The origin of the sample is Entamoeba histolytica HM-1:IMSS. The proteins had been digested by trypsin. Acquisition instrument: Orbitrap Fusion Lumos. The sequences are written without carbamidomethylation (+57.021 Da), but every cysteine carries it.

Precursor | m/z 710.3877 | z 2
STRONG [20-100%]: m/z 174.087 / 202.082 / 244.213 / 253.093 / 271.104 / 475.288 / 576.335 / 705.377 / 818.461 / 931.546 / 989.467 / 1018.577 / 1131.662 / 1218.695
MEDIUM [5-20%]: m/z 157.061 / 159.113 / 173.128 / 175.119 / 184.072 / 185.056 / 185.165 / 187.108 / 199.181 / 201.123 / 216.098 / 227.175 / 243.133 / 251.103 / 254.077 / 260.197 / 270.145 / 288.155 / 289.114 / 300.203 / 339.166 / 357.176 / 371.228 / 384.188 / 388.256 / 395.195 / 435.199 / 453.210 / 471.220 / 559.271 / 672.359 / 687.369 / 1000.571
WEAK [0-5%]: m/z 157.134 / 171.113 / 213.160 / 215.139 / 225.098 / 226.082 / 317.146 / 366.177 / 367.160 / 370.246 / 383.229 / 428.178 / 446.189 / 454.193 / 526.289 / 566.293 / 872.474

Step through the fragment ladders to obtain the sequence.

The precursor m/z of 710.3877 at charge 2+ translates to a neutral mass of 1418.761 Da.

y fragments, read from the C-terminus, starting with one water and one proton (19.018):
y2 260.197: +241.179 = a gap that may be K + L/I (this step gives no order)
y3 388.256: +128.059 = Q
y4 475.288: +87.032 = S
y5 576.335: +101.047 = T
y6 705.377: +129.042 = E
y7 818.461: +113.084 = L/I
y8 931.546: +113.085 = L/I
y9 1018.577: +87.031 = S
y10 1131.662: +113.085 = L/I
y11 1218.695: +87.033 = S
From the last y ion to the whole peptide (MH+): 201.07 = a gap that may be N + S (this step gives no order)

Series: b; read from: N-terminus; start: a proton (1.007):
b2 202.082: +201.075 = a gap that may be N + S (this step gives no order)
b3 289.114: +87.032 = S

So far the sequence reads <gap 201.075>SLSLLETSQ<gap 241.179>, with masses in place of the unread parts. Read L as L or I.

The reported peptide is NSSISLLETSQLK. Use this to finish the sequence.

201.075 = NS (calculated 201.075)
241.179 = LK (calculated 241.179)
Peptide mass: 1418.762 Da (calculated).

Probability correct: 99%
Fragment assignments:
| m/z | ion |
|---|---|
| 1018.577 | y9 |
| 202.082 | b2 |
| 271.104 | b3-H2O |
| 818.461 | y7 |
| 705.377 | y6 |
| 174.087 | a2 |
| 576.335 | y5 |
| 931.546 | y8 |
| 1218.695 | y11 |
| 1131.662 | y10 |
| 475.288 | y4 |
| 173.128 | int. SI-CO |
| 384.188 | b4-H2O |
| 289.114 | b3 |
| 201.123 | int. SI |
| 199.181 | int. LL-CO |
| 270.145 | int. SSI-H2O |
| 260.197 | y2 |
| 185.056 | b2-NH3 |
| 227.175 | int. LL |
| 687.369 | y6-H2O |
| 1000.571 | y9-H2O |
| 388.256 | y3 |
| 184.072 | b2-H2O |
| 371.228 | y3-NH3 |
| 243.133 | int. LE |
| 471.220 | b5-H2O |
| 216.098 | int. SQ |
| 288.155 | int. SSI |
| 317.146 | int. TSQ |
| 446.189 | int. ETSQ |
| 215.139 | int. LE-CO |
| 370.246 | y3-H2O |